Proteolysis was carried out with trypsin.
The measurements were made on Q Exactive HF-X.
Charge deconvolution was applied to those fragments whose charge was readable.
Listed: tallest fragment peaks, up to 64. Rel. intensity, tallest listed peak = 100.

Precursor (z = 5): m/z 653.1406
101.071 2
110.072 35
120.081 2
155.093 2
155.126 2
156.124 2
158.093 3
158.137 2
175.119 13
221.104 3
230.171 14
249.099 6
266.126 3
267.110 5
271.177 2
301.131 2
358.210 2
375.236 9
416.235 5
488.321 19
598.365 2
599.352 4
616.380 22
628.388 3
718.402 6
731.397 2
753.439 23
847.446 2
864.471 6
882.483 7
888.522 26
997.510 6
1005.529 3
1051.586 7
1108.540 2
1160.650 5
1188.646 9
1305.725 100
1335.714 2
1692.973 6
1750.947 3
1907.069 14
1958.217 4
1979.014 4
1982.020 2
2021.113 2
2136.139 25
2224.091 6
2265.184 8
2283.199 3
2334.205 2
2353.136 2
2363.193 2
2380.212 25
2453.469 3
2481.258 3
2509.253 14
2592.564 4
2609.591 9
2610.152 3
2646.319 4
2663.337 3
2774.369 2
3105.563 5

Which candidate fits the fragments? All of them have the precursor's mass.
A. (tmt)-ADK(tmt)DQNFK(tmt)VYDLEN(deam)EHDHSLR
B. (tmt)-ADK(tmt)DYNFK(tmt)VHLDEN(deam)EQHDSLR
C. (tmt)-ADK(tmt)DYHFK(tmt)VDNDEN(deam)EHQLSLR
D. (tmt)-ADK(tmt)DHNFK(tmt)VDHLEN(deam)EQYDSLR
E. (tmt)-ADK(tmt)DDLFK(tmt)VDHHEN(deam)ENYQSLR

Answer: C

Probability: 95%
Fragment annotation: 101.071 [imm Q], 110.072 [imm H], 120.081 [imm F], 158.093 [y1-NH3], 175.119 [y1], 230.171 [intact tag], 249.099 [internal EH-H2O], 266.126 [internal HQ], 267.110 [internal EH], 271.177 [y2-NH3], 301.131 [internal YH], 358.210 [y3-NH3], 375.236 [y3], 416.235 [b2], 488.321 [y4], 598.365 [y5-H2O], 599.352 [y5-NH3], 616.380 [y5], 753.439 [y6], 864.471 [y7-H2O], 882.483 [y7], 888.522 [b4], 997.510 [y8], 1051.586 [b5], 1108.540 [y9-H2O], 1160.650 [a6], 1188.646 [b6], 1335.714 [b7], 1692.973 [b8], 1907.069 [b10], 2021.113 [b11], 2136.139 [b12], 2265.184 [b13], 2363.193 [b14-NH3], 2380.212 [b14], 2481.258 [a15], 2509.253 [b15], 2646.319 [b16], 2774.369 [b17]